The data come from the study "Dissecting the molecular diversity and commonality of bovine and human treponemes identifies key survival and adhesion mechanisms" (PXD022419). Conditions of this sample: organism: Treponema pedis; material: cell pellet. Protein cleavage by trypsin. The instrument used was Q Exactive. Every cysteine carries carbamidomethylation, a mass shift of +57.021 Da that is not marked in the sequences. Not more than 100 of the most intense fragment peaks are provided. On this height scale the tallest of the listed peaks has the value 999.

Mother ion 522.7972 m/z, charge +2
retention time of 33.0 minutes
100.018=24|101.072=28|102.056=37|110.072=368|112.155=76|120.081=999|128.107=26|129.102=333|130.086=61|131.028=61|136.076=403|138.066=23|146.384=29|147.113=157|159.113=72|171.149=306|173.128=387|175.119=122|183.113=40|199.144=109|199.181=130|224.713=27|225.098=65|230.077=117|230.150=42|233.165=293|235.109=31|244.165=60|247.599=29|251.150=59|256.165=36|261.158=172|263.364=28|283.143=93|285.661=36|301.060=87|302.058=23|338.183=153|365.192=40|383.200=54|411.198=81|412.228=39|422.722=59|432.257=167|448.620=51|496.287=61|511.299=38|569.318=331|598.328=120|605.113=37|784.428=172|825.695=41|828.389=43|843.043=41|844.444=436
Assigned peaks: 147.113 (y1 +K), 511.299 (y4 +HLN), 598.328 (y5 +S), 261.158 (b2 +LF), 784.428 (b7), 129.102 (y1-H2O), 130.086 (y1-NH3), 233.165 (a2), 338.183 (int. SHL), 365.192 (int. HLN), 411.198 (int. SVSH), 110.072 (imm(H)), 120.081 (imm(F))
Peptide call: LFSVSHLNK
Match confidence: good, 95%
Competing matches: none
Modifications: none
Monoisotopic mass: 1043.5764 Da
Share of listed intensity explained: 43%
Backbone bonds with an ion: 5 of 8
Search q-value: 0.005
From protein: Glutamate--tRNA ligase (gltX, S5ZYS3)
Position in protein: 300-308
Observed mass: 1043.580 Da